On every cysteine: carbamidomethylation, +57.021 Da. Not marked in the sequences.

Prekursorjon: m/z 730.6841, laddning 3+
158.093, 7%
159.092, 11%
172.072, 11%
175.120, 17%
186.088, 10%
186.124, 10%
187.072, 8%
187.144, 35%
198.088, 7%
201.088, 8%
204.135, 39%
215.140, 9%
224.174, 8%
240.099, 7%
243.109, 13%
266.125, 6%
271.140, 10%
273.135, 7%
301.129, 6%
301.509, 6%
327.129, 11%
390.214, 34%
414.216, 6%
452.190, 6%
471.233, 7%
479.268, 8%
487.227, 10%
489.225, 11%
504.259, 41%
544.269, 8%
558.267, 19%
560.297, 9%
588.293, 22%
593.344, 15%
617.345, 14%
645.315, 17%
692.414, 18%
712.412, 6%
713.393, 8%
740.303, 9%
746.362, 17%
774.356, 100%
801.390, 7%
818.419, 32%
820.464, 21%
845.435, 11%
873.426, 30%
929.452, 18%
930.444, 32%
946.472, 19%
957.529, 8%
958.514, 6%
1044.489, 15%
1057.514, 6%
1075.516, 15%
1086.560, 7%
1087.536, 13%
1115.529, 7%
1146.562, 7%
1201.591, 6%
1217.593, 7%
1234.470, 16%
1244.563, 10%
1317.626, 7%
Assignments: y2 +GK at 204.135, y3 +W at 390.214, y4 +N at 504.259, y5 +I at 617.345, y7 +SN at 818.419, y8 +Q at 946.472, y9 +E at 1075.516, y10 +A at 1146.562, y12 +GN at 1317.626, b4 at 489.225, b5 +V at 588.293, b6 +G at 645.315, b7 +E at 774.356, b8 +V at 873.426, b9 +G at 930.444, b10 +N at 1044.489, b11 +A at 1115.529, b11 2+ at 558.267, b12 +E at 1244.563, y2-H2O at 186.124, y4-NH3 at 487.227, y7-NH3 at 801.390, y8-NH3 at 929.452, y9-H2O at 1057.514, a5 at 560.297, a7 at 746.362, a8 at 845.435, a11 at 1087.536, NA-CO internal at 158.093, GN internal at 172.072, NA internal at 186.088, GE internal at 187.072, AE internal at 201.088, GNA internal at 243.109, VGN internal at 271.140, NW-CO internal at 273.135, NW internal at 301.129, INW internal at 414.216, INWG internal at 471.233, Imm-W at 159.092
Plausible peptides: {"CRATVGEVGNAEQSNINWGK": 0.99}
PTMs: only the fixed ones | Calculated monoisotopic mass: 2189.0284 Da | Precursor mass error: +1.0 ppm | Bonds covered: 14 of 19 | Species: Streptomyces peucetius | Neutral mass: 2189.030 Da

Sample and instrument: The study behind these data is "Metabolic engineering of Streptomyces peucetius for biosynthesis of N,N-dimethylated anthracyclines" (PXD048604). Sample organism: Streptomyces peucetius subsp. caesius. Protease used: trypsin. Instrument: Q Exactive HF (fragmentation by HCD).